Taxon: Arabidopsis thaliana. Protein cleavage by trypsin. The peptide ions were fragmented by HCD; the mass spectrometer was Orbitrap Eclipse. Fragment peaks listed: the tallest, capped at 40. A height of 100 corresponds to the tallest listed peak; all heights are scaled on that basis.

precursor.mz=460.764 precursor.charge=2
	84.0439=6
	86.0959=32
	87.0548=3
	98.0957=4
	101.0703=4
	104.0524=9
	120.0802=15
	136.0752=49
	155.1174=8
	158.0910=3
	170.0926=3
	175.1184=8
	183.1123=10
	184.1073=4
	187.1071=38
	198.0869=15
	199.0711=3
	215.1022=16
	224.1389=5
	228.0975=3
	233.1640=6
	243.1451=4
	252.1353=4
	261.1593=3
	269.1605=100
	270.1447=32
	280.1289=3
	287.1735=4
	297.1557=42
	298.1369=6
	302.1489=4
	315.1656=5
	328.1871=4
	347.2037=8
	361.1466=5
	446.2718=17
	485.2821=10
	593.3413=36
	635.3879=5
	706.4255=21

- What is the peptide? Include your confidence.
  DVIFVATR
How sure: 99%
Other contenders: nothing close

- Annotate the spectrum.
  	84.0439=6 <?>
	86.0959=32 <imm(L/I)>
	87.0548=3 <?>
	98.0957=4 <?>
	101.0703=4 <?>
	104.0524=9 <?>
	120.0802=15 <imm(F)>
	136.0752=49 <?>
	155.1174=8 <?>
	158.0910=3 <y1-NH3>
	170.0926=3 <?>
	175.1184=8 <y1>
	183.1123=10 <?>
	184.1073=4 <?>
	187.1071=38 <a2>
	198.0869=15 <?>
	199.0711=3 <?>
	215.1022=16 <b2>
	224.1389=5 <?>
	228.0975=3 <?>
	233.1640=6 <?>
	243.1451=4 <?>
	252.1353=4 <?>
	261.1593=3 <?>
	269.1605=100 <?>
	270.1447=32 <?>
	280.1289=3 <?>
	287.1735=4 <?>
	297.1557=42 <?>
	298.1369=6 <?>
	302.1489=4 <?>
	315.1656=5 <?>
	328.1871=4 <b3>
	347.2037=8 <y3>
	361.1466=5 <?>
	446.2718=17 <y4>
	485.2821=10 <?>
	593.3413=36 <y5>
	635.3879=5 <?>
	706.4255=21 <y6>

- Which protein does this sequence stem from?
  Small ribosomal subunit protein eS7y (RPS7B, Q9M885), residues 92 to 99.

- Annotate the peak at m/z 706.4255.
  The annotation at m/z 706.4255 is y6, which stands for the last 6 residues (IFVATR), charge 1+.

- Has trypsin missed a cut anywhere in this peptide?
  None present.

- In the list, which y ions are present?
  y1, y3, y4, y5 and y6.